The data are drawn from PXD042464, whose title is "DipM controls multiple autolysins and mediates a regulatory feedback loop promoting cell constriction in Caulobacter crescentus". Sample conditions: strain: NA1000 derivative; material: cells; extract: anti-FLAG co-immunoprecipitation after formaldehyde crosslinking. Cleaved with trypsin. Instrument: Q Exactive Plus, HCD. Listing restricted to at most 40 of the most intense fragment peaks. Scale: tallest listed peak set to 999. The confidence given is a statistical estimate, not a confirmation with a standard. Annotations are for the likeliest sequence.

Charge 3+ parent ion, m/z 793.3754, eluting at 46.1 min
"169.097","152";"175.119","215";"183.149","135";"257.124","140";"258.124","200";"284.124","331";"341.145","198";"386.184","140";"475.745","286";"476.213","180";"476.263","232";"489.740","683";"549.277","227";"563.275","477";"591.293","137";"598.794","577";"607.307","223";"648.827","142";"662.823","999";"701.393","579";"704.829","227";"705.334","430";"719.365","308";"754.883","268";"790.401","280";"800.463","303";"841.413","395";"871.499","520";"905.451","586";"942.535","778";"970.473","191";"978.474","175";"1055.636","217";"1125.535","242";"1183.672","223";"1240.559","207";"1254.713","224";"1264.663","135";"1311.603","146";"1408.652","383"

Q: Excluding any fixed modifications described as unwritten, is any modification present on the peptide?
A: No, nothing to report.

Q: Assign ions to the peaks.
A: 175.119 y(1); 476.263 y(4); 591.293 y(5); 705.334 y(6); 905.451 y(8); 1125.535 y(10); 563.275 y(10)++; 1240.559 y(11); 1311.603 y(12); 1408.652 y(13); 704.829 y(13)++; 258.124 b(2); 386.184 b(3); 970.473 b(8); 284.124 internal PAD; 341.145 internal PADG

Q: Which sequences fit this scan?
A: {"AWQQSQQLPADGYLSNDMVAR": "99%"}
Likely also present: LRDADAAAGHFAQIAAVGASPITR, charge 3, m/z 793.75; its peaks: 701.393 y(7); 800.463 y(8); 841.413 b(9); 871.499 y(9); 942.535 y(10); 978.474 b(10); 1183.672 y(12); 1254.713 y(13)